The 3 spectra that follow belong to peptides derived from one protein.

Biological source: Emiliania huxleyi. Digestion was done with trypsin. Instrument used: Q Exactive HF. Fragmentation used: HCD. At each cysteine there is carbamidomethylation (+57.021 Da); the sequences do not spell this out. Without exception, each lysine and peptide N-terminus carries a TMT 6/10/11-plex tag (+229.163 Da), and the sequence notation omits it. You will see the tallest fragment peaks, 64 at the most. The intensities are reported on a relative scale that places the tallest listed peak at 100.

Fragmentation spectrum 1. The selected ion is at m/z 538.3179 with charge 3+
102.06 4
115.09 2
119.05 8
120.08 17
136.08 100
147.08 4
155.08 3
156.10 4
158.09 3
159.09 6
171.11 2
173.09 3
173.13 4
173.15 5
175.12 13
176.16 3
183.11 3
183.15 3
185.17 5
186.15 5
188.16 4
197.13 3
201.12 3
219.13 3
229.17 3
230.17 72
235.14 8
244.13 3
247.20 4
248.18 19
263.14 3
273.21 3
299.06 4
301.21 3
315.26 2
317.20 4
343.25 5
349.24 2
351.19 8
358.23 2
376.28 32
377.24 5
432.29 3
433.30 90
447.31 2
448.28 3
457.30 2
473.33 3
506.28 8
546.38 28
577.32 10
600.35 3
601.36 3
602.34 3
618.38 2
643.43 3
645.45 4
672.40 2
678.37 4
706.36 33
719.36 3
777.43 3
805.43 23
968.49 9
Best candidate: FEAEVYVLGK
Certainty: confident
Ions assigned: immonium E at 102.06 | immonium F at 120.08 | immonium Y at 136.08 | int LG at 171.11 | cleaved tag at 230.17 | int VY-28 at 235.14 | int VY at 263.14 | a1 at 349.24 | y1 at 376.28 | b1 at 377.24 | y2 at 433.30 | b2 at 506.28 | y3 at 546.38 | b3 at 577.32 | y4 at 645.45 | a4 at 678.37 | b4 at 706.36 | a5 at 777.43 | b5 at 805.43 | b6 at 968.49

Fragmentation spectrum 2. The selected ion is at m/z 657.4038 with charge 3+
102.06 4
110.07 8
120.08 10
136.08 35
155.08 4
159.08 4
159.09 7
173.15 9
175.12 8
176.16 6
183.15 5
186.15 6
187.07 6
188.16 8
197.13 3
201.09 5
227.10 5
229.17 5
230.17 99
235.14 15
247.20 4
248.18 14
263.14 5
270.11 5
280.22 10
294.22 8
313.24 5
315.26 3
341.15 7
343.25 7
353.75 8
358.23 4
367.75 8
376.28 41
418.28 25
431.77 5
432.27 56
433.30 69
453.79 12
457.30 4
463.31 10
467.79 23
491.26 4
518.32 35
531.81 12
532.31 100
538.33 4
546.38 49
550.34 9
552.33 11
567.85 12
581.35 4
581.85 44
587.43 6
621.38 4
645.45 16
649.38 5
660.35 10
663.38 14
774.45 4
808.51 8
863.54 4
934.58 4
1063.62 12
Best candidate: KFEAEVYVLGK
Certainty: confident
Ions assigned: immonium E at 102.06 | immonium F at 120.08 | immonium Y at 136.08 | int EA at 201.09 | cleaved tag at 230.17 | int VY-28 at 235.14 | int VY at 263.14 | b1^2 at 294.22 | b2^2 at 367.75 | y1 at 376.28 | b3^2 at 432.27 | y2 at 433.30 | b4^2 at 467.79 | b5^2 at 532.31 | y3 at 546.38 | b6^2 at 581.85 | b1 at 587.43 | y4 at 645.45 | b7^2 at 663.38 | y5 at 808.51 | b3 at 863.54 | b4 at 934.58 | b5 at 1063.62

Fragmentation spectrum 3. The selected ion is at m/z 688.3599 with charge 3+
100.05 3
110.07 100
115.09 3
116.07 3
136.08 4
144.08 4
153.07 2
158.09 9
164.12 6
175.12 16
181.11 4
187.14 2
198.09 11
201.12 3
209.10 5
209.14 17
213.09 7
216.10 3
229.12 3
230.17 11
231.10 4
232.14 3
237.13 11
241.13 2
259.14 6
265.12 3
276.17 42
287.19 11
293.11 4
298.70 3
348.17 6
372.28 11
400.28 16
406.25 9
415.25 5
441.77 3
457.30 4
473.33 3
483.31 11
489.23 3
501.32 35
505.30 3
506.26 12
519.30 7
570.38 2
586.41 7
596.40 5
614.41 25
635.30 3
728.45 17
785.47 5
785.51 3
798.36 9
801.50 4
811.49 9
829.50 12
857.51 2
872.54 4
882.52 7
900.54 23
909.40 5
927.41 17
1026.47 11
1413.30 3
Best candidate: GITINTAHVEYETETR
Certainty: confident
Ions assigned: immonium H at 110.07 | immonium Y at 136.08 | y1-17 at 158.09 | y1 at 175.12 | int AH-28 at 181.11 | int NT-18 at 198.09 | int VE-28 at 201.12 | int AH at 209.10 | int HV-28 at 209.14 | int ET-18 at 213.09 | int NT at 216.10 | int VE at 229.12 | cleaved tag at 230.17 | int ET at 231.10 | int HV at 237.13 | y2-17 at 259.14 | int EY-28 at 265.12 | y2 at 276.17 | b1 at 287.19 | int EY at 293.11 | a2 at 372.28 | b2 at 400.28 | a3 at 473.33 | b3-18 at 483.31 | y4-17 at 489.23 | b3 at 501.32 | y4 at 506.26 | b8^2 at 519.30 | a4 at 586.41 | b4-18 at 596.40 | b4 at 614.41 | y5 at 635.30 | b5 at 728.45 | y6 at 798.36 | a6 at 801.50 | b6-18 at 811.49 | b6 at 829.50 | a7 at 872.54 | b7-18 at 882.52 | b7 at 900.54 | y7-18 at 909.40 | y7 at 927.41 | y8 at 1026.47

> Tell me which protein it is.
Elongation factor Tu, chloroplastic (tufA, Q4G342).

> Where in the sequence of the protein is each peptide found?
GITINTAHVEYETETR (59-74), KFEAEVYVLGK (312-322), FEAEVYVLGK (313-322).

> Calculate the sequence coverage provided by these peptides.
27 of its 407 residues (7%).